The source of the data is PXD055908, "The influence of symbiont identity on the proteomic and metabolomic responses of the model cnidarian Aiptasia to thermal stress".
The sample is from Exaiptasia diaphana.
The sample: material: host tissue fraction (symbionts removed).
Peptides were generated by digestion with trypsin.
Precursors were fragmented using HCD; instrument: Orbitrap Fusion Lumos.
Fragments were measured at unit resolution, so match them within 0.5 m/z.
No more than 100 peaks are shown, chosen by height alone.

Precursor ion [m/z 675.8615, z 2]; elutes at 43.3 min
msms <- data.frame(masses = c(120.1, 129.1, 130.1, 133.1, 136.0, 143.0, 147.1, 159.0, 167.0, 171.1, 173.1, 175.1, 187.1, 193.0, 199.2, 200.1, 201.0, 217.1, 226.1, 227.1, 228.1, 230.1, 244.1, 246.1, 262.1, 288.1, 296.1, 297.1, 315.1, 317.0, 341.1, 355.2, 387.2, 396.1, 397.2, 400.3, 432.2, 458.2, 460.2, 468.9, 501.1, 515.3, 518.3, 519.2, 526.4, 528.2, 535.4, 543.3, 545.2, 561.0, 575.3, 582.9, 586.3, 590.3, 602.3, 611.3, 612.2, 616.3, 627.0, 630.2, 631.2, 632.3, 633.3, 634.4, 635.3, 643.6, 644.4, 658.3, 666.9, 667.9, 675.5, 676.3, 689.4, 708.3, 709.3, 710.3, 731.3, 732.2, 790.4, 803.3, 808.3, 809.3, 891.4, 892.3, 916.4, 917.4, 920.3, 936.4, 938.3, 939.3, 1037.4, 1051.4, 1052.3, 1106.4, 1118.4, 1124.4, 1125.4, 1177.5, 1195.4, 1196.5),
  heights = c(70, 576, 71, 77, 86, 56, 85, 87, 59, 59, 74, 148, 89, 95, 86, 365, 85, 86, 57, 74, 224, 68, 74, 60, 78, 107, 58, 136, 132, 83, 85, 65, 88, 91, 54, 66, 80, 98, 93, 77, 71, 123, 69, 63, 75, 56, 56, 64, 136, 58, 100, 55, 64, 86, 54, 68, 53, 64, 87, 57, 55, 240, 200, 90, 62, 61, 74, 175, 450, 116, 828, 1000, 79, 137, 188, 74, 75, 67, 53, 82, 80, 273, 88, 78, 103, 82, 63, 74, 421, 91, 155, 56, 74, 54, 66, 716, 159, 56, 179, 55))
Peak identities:
a2 159.0
y1 175.1
b2 187.1
y2 288.1
y5^2 355.2
y3 387.2
y7^2 468.9
y4 515.3
b5 543.3
y9^2 582.9
y10-18^2 602.3
y10^2 611.3
precursor-18^2 666.9
y5 709.3
y5 M+1 710.3
y6-18 790.4
y6 808.3
y7 936.4
y8 1051.4
Peptide call: EGLDQVH(cam)QVLR (possible, 40%) / another sequence or form (possible, 60%)